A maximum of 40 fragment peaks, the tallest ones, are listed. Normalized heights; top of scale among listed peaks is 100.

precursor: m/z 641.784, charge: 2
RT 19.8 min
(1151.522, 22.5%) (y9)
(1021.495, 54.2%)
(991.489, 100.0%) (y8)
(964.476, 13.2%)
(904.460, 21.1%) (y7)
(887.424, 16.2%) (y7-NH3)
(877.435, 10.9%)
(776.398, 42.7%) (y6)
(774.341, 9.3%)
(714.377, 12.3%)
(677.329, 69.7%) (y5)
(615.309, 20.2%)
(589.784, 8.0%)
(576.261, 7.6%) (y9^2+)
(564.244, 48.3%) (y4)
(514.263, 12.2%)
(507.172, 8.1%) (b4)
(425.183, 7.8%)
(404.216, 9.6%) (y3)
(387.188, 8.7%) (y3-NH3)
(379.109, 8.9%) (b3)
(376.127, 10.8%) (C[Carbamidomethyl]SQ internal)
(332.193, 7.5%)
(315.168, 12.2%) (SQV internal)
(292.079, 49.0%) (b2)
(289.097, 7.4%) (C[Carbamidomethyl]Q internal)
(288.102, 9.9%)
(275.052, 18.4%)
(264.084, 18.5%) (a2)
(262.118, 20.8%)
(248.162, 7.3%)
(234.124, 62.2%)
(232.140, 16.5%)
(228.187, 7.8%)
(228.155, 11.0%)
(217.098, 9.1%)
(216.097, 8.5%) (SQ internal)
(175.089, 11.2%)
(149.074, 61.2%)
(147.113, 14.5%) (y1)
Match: MC[Carbamidomethyl]SQVLC[Carbamidomethyl]QEK [confident]
Calculated monoisotopic mass: 1281.5516 Da
Bonds covered: 8 of 9
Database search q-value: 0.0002
Taxon: Equus caballus
Stretches of unproven order: Q8-E9
Likely interfering peptide: NFGSYVTHETK, 2+, precursor 641.81. Ions: 248.162 (y2) | 262.118 (b2) | 514.263 (y4) | 615.309 (y5) | 714.377 (y6) | 964.476 (y8) | 1021.495 (y9)

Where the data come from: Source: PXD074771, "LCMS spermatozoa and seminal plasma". Sampled organism(s): Equus caballus. The sample: material: spermatozoa (semen pellet). Peptides were produced with trypsin as the protease. Which instrument and fragmentation? Q Exactive HF and HCD.